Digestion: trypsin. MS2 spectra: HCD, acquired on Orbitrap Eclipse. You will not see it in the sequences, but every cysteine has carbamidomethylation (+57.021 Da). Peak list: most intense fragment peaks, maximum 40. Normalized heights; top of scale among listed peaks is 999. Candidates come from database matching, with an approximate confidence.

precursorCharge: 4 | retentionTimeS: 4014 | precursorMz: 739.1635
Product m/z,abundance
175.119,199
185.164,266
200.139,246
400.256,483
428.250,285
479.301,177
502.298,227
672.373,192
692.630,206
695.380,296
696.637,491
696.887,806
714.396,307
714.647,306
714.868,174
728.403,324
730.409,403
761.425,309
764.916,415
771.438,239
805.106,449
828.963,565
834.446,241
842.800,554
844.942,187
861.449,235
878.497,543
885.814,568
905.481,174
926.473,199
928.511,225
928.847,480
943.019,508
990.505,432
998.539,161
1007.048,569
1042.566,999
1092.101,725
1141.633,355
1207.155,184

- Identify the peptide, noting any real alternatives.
  VAKELMVVAQEVKIIRALACNDVVER [high]

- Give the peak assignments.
  175.119 is y_1 +R, 502.298 is y_4 +VVE, 764.916 is y_13^2+, 828.963 is y_14^2+ +K, 878.497 is y_15^2+ +V, 943.019 is y_16^2+ +E, 1007.048 is y_17^2+ +Q, 1042.566 is y_18^2+ +A, 695.380 is y_18^3+, 1092.101 is y_19^2+ +V, 728.403 is y_19^3+, 1141.633 is y_20^2+ +V, 761.425 is y_20^3+, 1207.155 is y_21^2+ +M, 805.106 is y_21^3+, 842.800 is y_22^3+ +L, 885.814 is y_23^3+ +E, 928.511 is y_24^3+ +K, 696.637 is y_24^4+, 714.396 is y_25^4+ +A, 428.250 is b_4, 672.373 is b_6 +LM, 771.438 is b_7 +V, 998.539 is y_17-17^2+, 400.256 is a_4, 200.139 is int(AK), 696.887 is y_24^4+ iso1, 714.647 is y_25^4+ iso1, 928.847 is y_24^3+ iso1